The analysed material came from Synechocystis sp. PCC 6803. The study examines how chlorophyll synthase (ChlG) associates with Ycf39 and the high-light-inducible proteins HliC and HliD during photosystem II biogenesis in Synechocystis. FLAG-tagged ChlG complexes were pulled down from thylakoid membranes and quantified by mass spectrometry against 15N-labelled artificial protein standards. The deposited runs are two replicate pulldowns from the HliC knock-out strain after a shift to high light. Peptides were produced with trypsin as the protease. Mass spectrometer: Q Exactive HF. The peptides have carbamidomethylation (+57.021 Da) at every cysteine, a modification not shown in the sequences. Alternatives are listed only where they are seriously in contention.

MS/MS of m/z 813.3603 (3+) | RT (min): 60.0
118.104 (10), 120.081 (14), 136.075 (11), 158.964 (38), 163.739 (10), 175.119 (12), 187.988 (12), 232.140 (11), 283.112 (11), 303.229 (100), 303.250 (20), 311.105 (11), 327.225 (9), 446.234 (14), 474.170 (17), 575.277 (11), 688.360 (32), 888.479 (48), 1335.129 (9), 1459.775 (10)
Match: M[Oxidation]YYGPDNFM[Oxidation]GNEVSLLEVDGR, 0.90
Modifications: oxidation on M1 and oxidation on M9 | Matched intensity: 47% | Bond coverage: 8 of 20 | Protein match: Phosphoribulokinase (prk, P37101) | Precursor neutral mass: 2437.059 Da | Stretches of unproven order: M1-Y2, G4-V13, S14-L15, V18-D19
Labelled peaks: 888.479 y8, 688.360 y6, 474.170 b3, 120.081 immonium F, 446.234 y4, 175.119 y1, 575.277 y5, 136.075 immonium Y, 283.112 a2, 311.105 b2, 232.140 y2